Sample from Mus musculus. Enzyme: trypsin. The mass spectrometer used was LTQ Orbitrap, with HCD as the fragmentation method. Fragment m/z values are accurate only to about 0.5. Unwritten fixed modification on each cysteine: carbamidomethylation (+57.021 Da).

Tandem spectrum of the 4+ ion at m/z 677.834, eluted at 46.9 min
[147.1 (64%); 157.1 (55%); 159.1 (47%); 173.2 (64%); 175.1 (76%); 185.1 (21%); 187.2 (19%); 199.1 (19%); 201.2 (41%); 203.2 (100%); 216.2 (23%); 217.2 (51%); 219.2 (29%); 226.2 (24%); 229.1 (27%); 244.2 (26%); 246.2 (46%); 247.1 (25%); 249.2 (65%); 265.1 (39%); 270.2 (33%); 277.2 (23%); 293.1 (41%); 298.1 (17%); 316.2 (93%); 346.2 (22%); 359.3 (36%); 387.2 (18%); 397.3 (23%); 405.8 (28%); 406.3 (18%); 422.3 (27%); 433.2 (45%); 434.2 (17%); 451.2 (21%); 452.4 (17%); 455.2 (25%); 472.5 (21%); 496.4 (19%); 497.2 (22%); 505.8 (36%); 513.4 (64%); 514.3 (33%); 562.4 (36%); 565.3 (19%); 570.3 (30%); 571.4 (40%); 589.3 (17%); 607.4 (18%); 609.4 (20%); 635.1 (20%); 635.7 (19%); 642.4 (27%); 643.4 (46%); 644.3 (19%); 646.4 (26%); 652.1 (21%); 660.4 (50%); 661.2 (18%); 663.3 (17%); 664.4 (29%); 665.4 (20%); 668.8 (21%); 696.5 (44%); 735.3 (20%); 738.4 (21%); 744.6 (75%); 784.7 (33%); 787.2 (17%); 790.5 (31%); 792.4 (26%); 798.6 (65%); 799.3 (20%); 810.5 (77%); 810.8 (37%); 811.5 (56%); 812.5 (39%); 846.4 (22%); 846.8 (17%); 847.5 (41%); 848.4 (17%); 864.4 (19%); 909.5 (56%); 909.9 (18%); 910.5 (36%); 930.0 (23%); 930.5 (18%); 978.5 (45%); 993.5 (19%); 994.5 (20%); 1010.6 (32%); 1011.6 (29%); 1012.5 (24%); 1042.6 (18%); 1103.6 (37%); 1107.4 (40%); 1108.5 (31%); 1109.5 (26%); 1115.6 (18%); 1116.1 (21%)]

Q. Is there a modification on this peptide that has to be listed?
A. The answer is no.

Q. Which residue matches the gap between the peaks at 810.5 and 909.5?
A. Between the peaks lies a gap of 99.0, matching valine (V), for which the residue mass is 99.1.

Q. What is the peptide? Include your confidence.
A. SDLYENEYDRNADLTVNSHLIVK
Confidence in the match: 99%

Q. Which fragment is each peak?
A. b2 = 203.2, b3 = 316.2, y7 = 810.5, a2 = 175.1, y20+++ = 798.6, y1 = 147.1, y8 = 909.5, y2 = 246.2, b10++ = 643.4, y6 = 696.5, y10++ = 562.4, y9++ = 505.8, y3 = 359.3, y9 = 1010.6, y14++ = 790.5, y7++ = 405.8, y2-NH3 = 229.1, y16++ = 930.0, a4 = 451.2, y5 = 609.4, y19++ = 1115.6, b3-H2O = 298.1

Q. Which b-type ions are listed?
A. b2, b3 and b10.